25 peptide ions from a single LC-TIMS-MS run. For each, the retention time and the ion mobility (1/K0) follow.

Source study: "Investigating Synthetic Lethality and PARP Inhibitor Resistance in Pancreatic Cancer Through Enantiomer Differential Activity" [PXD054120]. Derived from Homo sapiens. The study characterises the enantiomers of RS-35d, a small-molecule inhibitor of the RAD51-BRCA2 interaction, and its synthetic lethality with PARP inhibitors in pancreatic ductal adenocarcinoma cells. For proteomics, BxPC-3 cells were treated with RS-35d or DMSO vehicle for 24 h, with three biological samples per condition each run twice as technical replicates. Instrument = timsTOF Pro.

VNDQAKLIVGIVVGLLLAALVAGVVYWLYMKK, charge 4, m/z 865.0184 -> 1/K0 1.106, RT 58.9 min
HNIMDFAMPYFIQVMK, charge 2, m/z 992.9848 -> 1/K0 1.175, RT 57.8 min
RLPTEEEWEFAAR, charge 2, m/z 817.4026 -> 1/K0 1.048, RT 33.2 min
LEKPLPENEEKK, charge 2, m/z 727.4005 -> 1/K0 1.018, RT 13.1 min
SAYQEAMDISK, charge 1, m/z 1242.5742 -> 1/K0 1.241, RT 26.3 min
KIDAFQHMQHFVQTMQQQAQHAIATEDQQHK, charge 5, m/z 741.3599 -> 1/K0 0.964, RT 43.2 min
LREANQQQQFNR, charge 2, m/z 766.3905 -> 1/K0 1.000, RT 13.6 min
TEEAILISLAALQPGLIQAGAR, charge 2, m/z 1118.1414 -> 1/K0 1.394, RT 57.8 min
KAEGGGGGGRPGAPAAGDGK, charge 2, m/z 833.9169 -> 1/K0 1.031, RT 7.3 min
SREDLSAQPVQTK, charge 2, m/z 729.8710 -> 1/K0 0.990, RT 15.9 min
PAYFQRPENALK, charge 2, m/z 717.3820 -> 1/K0 1.022, RT 24.2 min
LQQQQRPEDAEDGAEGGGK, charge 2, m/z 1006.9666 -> 1/K0 1.102, RT 13.9 min
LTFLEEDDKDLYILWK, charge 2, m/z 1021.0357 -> 1/K0 1.265, RT 51.2 min
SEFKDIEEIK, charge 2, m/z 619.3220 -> 1/K0 0.947, RT 25.9 min
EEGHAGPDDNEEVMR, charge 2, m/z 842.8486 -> 1/K0 1.022, RT 16.8 min
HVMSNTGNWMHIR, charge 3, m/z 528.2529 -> 1/K0 0.840, RT 24.5 min
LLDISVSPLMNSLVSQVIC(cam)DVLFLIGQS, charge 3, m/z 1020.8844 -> 1/K0 1.095, RT 59.1 min
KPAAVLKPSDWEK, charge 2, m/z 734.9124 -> 1/K0 1.025, RT 21.3 min
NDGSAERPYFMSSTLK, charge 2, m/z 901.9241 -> 1/K0 1.118, RT 29.2 min
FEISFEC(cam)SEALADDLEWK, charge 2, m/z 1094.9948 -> 1/K0 1.219, RT 58.8 min
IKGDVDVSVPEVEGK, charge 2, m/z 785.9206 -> 1/K0 1.042, RT 27.9 min
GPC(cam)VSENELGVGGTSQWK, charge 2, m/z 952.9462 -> 1/K0 1.122, RT 32.5 min
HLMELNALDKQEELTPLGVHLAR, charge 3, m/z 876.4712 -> 1/K0 1.088, RT 39.3 min
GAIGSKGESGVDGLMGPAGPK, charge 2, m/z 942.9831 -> 1/K0 1.179, RT 31.7 min
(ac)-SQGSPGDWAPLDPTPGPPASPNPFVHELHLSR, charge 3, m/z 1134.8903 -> 1/K0 1.069, RT 47.6 min